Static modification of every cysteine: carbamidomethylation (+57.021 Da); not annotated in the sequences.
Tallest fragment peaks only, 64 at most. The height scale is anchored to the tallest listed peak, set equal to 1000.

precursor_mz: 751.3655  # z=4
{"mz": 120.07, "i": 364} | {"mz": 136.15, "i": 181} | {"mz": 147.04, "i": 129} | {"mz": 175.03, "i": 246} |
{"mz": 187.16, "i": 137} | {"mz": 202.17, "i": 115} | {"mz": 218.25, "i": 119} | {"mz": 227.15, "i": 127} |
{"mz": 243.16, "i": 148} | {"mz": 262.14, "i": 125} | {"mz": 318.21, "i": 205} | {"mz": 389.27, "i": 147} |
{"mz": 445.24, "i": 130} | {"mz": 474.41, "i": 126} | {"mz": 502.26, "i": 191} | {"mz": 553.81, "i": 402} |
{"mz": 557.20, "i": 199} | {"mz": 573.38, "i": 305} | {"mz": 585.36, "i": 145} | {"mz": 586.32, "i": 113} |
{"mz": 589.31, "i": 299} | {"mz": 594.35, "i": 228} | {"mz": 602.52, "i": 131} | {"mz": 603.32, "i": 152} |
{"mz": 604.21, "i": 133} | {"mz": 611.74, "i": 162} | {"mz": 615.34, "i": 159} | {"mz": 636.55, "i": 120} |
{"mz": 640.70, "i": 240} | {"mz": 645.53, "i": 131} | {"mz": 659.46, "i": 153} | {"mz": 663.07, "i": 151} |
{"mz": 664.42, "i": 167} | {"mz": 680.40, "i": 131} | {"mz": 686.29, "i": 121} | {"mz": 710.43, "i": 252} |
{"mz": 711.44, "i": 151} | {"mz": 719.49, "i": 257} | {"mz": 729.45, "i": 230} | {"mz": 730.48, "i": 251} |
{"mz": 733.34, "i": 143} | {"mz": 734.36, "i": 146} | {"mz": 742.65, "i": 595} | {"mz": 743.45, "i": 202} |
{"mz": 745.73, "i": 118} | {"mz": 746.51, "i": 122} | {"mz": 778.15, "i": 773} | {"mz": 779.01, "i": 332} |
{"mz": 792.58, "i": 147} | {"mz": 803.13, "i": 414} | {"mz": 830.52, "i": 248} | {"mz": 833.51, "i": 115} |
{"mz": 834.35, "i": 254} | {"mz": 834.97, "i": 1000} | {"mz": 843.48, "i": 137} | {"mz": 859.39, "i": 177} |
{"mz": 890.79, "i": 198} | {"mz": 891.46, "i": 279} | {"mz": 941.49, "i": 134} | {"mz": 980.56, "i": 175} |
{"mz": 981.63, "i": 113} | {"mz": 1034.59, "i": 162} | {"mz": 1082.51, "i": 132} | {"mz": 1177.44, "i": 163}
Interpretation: VW[+31.9898]TDEESNQTIIAGM[+15.9949]GELHLDIIVDR (prob. 0.85)
Calculated monoisotopic mass: 3001.4339 Da
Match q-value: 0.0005
Fragment matches: 175.03 (y1+); 318.21 (b2+); 389.27 (y3+); 502.26 (y4+); 615.34 (y5+); 730.48 (y6+); 742.65 (y13++); 778.15 (y14++); 834.35 (y15++); 843.48 (y7+); 941.49 (y17++); 980.56 (y8+); 981.63 (y8+ isotope)

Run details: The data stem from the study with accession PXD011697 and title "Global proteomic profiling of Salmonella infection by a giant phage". Sample conditions: organism: Salmonella enterica serovar Typhimurium; material: cells; medium: M9CA medium with glucose. The digestion used trypsin. Instrument | Orbitrap Fusion Lumos. The fragment scans are low resolution (about ±0.5 m/z).